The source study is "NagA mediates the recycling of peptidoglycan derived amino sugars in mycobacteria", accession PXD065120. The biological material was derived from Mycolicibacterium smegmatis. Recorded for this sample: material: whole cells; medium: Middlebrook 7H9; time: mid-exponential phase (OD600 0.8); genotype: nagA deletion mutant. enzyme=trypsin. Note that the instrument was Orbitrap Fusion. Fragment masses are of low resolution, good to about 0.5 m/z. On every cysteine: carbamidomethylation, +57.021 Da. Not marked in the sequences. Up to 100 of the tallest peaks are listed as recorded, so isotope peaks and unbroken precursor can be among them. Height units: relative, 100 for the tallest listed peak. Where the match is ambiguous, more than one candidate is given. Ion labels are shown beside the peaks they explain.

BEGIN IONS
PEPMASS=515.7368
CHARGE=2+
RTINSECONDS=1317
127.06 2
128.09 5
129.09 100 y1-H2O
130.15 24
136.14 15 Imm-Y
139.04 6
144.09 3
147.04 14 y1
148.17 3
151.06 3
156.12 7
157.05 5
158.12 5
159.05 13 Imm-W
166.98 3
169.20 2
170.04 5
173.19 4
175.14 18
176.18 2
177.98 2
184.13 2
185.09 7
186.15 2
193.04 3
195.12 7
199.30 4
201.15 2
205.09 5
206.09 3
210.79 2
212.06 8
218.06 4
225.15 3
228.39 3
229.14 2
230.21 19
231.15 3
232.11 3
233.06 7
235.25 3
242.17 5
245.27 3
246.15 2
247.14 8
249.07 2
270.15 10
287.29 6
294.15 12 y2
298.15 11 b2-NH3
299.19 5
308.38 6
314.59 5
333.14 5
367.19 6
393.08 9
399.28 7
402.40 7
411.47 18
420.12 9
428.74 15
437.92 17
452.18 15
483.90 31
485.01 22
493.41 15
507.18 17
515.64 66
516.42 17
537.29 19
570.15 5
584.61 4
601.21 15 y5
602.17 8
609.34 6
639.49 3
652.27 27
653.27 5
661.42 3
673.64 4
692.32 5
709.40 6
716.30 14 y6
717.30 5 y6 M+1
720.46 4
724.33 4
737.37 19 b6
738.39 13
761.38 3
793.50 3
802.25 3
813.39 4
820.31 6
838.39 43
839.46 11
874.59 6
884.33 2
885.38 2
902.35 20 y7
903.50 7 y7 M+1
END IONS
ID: KWDSGYM[Oxidation]K
How sure: near certain
Runners-up: nothing close
Precursor mass error: +0.1 ppm
Matched intensity: 26%
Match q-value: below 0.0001
Protein: Epoxide hydrolase (MSMEI_5509, I7GFL3)
Organism: Mycolicibacterium smegmatis
Observed mass: 1029.459 Da
Residues whose order the peaks leave open: S4-Y6